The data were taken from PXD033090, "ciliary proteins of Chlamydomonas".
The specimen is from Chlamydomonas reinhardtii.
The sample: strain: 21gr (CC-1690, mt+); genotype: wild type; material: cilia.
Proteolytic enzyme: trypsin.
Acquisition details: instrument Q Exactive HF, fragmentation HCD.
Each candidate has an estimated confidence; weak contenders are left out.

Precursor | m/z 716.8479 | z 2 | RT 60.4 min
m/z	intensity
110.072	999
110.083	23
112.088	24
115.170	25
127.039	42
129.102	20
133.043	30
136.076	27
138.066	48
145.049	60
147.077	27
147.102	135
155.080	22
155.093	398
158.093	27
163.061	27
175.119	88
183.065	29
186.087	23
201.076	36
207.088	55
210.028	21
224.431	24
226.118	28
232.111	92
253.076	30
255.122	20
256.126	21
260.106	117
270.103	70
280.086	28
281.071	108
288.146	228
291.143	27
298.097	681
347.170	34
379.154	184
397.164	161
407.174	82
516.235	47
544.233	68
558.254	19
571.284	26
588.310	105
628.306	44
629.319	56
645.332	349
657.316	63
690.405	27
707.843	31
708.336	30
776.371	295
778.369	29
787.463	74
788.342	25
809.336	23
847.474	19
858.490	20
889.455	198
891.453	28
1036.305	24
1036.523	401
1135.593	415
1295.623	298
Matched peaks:
175.119  y1 +R
588.310  y6
645.332  y7 +G
776.371  y8 +M
889.455  y9 +L
1036.523  y10 +F
1135.593  y11 +V
1295.623  y12 +C[Carbamidomethyl]
298.097  b2 +HC[Carbamidomethyl]
397.164  b3 +V
544.233  b4 +F
657.316  b5 +L
158.093  y1-NH3
571.284  y6-NH3
628.306  y7-NH3
280.086  b2-H2O
379.154  b3-H2O
270.103  a2
516.235  a4
629.319  a5
707.843  prec-H2O^2
708.336  prec-NH3^2
155.080  int(GP)
232.111  int(C[Carbamidomethyl]V-CO)
260.106  int(C[Carbamidomethyl]V)
407.174  int(C[Carbamidomethyl]VF)
110.072  imm(H)
112.088  imm(R-NH3)
133.043  imm(C(cam))
Top hit: HC[Carbamidomethyl]VFLMGPTGTGR - very high, 99%
Formula: C61H97N19O17S2
Intensity explained: 74%
Cleavages seen: 8 of 12
Measured neutral mass: 1431.681 Da